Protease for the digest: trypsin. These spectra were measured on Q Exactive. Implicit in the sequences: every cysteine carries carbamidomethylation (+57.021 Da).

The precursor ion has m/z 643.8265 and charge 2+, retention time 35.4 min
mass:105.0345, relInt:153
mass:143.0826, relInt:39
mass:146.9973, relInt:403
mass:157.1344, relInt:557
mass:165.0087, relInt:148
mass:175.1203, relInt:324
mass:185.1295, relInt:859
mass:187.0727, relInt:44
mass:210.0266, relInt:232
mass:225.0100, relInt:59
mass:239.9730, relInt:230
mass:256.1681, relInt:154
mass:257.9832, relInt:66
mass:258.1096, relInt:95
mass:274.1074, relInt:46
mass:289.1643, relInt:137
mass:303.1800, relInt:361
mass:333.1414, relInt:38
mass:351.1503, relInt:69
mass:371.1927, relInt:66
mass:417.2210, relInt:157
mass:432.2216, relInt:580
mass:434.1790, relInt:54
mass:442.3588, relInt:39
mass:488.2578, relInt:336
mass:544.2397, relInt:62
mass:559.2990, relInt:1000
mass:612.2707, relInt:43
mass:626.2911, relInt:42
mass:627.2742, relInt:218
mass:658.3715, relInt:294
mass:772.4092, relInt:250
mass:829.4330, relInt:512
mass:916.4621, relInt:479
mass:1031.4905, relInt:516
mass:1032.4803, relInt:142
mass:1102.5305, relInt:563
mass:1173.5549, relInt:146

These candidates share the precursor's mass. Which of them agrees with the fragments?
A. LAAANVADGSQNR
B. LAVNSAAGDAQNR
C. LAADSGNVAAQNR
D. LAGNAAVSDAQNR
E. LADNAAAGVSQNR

LAADSGNVAAQNR (C).

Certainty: 99%
Assignments:
175.1203	y1
289.1643	y2
417.2210	y3
488.2578	y4
559.2990	y5
658.3715	y6
772.4092	y7
829.4330	y8
916.4621	y9
1031.4905	y10
1102.5305	y11
1173.5549	y12
185.1295	b2
256.1681	b3
371.1927	b4
612.2707	b7-NH3
157.1344	a2
143.0826	int(AA)
187.0727	int(AD)
258.1096	int(AAD)
274.1074	int(ADS)